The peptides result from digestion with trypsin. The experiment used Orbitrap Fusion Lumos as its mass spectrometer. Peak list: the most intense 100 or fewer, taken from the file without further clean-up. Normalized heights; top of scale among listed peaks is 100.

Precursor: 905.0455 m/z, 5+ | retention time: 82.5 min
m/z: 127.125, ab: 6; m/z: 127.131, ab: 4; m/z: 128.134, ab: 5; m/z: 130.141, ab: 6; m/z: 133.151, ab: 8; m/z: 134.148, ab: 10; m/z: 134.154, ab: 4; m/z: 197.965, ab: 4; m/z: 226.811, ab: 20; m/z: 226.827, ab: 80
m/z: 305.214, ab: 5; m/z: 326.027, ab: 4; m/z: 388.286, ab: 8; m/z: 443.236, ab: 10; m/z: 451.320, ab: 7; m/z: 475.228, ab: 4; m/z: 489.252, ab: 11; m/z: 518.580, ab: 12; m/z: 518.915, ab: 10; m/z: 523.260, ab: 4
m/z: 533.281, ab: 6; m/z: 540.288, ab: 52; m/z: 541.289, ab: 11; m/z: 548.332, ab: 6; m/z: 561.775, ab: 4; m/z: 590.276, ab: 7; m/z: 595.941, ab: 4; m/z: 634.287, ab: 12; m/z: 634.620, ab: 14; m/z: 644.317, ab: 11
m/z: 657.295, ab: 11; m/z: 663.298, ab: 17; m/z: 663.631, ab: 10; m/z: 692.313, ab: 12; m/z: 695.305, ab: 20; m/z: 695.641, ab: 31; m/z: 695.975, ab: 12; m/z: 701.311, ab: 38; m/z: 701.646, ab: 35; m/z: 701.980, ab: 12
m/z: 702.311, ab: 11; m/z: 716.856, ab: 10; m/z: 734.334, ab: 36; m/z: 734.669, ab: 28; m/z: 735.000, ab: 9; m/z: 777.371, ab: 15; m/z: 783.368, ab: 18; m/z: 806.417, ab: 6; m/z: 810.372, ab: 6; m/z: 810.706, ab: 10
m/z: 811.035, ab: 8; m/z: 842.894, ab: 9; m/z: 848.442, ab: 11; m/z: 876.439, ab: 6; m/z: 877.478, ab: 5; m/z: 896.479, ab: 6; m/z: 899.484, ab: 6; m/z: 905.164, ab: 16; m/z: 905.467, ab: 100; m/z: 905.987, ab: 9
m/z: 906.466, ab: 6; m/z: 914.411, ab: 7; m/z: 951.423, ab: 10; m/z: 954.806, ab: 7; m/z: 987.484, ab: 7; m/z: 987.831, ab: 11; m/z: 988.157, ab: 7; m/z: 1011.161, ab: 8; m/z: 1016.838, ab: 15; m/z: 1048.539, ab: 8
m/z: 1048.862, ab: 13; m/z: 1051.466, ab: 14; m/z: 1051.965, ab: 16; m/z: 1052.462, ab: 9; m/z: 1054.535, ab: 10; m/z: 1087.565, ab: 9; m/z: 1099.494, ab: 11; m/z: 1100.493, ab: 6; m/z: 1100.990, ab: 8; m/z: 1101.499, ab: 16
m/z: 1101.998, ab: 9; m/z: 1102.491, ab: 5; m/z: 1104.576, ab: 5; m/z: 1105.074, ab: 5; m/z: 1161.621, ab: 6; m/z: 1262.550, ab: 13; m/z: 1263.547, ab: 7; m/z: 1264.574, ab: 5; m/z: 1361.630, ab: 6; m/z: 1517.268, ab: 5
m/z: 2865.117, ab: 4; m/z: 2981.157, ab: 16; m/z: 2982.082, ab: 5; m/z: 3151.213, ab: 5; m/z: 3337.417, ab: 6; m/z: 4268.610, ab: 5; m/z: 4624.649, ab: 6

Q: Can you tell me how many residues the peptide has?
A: Residue count: 34.

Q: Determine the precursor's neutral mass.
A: 4520.191 Da. Working: subtract the proton mass 1.00728 from the m/z, then multiply by 5.

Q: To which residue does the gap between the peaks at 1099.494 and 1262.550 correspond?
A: The distance between the peaks is 163.056, which fits the residue mass of tyrosine (Y), 163.063.

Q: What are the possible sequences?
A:
1) (tmtpro)-TREGNDFYHEMTDSNVIDK(tmtpro)VSLVYGQMNEPPGNR	secure, 99%

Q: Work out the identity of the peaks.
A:
m/z 127.13: reporter
m/z 127.13: reporter
m/z 128.13: reporter
m/z 130.14: reporter
m/z 133.15: reporter
m/z 134.15: reporter
m/z 134.15: reporter
m/z 305.21: intact tag
m/z 443.24: y_4
m/z 489.25: b_6++
m/z 518.58: b_10+++
m/z 518.92: b_10+++ isotope
m/z 523.26: y_5-NH3
m/z 540.29: y_5
m/z 541.29: y_5 isotope
m/z 548.33: int(DK(tmtpro))
m/z 595.94: b_12+++
m/z 634.29: b_13+++
m/z 634.62: b_13+++ isotope
m/z 644.32: b_8++
m/z 663.30: b_14+++
m/z 663.63: b_14+++ isotope
m/z 701.31: b_15+++
m/z 701.65: b_15+++ isotope
m/z 701.98: b_15+++ 2nd isotope
m/z 702.31: b_15+++ 3rd isotope
m/z 734.33: b_16+++
m/z 734.67: b_16+++ isotope
m/z 735.00: b_16+++ 2nd isotope
m/z 777.37: b_10++
m/z 783.37: y_7
m/z 810.37: b_18+++
m/z 810.71: b_18+++ isotope
m/z 811.04: b_18+++ 2nd isotope
m/z 842.89: b_11++
m/z 914.41: y_8
m/z 987.48: b_20+++
m/z 1051.47: b_15++
m/z 1051.97: b_15++ isotope
m/z 1052.46: b_15++ 2nd isotope
m/z 1099.49: y_10
m/z 1100.49: y_10 isotope
m/z 1104.58: y_17++
m/z 1105.07: y_17++ isotope
m/z 1262.55: y_11
m/z 1263.55: y_11 isotope
m/z 1361.63: y_12